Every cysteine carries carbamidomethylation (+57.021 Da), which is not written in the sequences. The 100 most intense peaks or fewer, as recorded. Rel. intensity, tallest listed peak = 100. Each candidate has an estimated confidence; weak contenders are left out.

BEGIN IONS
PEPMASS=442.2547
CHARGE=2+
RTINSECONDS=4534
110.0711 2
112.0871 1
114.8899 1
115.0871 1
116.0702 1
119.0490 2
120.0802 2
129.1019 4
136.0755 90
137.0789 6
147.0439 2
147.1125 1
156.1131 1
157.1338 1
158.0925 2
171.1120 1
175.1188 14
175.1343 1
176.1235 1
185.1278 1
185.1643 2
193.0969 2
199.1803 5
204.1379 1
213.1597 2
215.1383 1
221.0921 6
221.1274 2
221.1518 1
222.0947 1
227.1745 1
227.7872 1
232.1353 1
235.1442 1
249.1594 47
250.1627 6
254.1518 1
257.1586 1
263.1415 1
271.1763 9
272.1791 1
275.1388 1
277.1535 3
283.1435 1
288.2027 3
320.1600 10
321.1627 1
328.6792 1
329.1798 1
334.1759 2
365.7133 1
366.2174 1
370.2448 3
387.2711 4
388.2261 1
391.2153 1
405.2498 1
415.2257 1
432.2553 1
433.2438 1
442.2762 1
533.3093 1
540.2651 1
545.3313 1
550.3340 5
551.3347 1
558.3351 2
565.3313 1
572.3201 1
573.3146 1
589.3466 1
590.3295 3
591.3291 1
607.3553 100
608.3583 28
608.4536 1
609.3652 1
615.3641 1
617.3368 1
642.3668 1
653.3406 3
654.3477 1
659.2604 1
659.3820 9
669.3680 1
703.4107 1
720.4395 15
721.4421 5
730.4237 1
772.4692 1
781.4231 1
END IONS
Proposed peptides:
#1 YIGYVIR - 99%
Modified residues: none
Chemical formula: C43H66N10O10
Monoisotopic mass: 882.4963 Da
Error: -1.7 ppm
Share of listed intensity explained: 86%
Protein's organism: Mus musculus
Precursor neutral mass: 882.495 Da
Residues whose order the peaks leave open: none
Assignments: 112.0871 = imm R-NH3 | 136.0755 = imm Y | 137.0789 = imm Y 13C | 158.0925 = y1-NH3 | 171.1120 = internal IG | 175.1188 = y1 | 176.1235 = y1 13C | 185.1643 = internal VI-CO | 193.0969 = internal GY-CO | 213.1597 = internal VI | 221.0921 = internal GY | 222.0947 = internal GY 13C | 249.1594 = a2 | 250.1627 = a2 13C | 271.1763 = y2-NH3 | 272.1791 = y2-NH3 13C | 277.1535 = b2 | 288.2027 = y2 | 320.1600 = internal GYV | 321.1627 = internal GYV 13C | 334.1759 = b3 | 370.2448 = y3-NH3 | 387.2711 = y3 | 433.2438 = internal IGYV | 533.3093 = y4-NH3 | 550.3340 = y4 | 551.3347 = y4 13C | 590.3295 = y5-NH3 | 591.3291 = y5-NH3 13C | 607.3553 = y5 | 608.3583 = y5 13C | 609.3652 = y5 13C2 | 703.4107 = y6-NH3 | 720.4395 = y6 | 721.4421 = y6 13C

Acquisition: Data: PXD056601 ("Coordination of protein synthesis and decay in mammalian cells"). Organism(s): Mus musculus. The peptides result from digestion with trypsin. Instrument used: Orbitrap Exploris 480. Fragmentation used: HCD.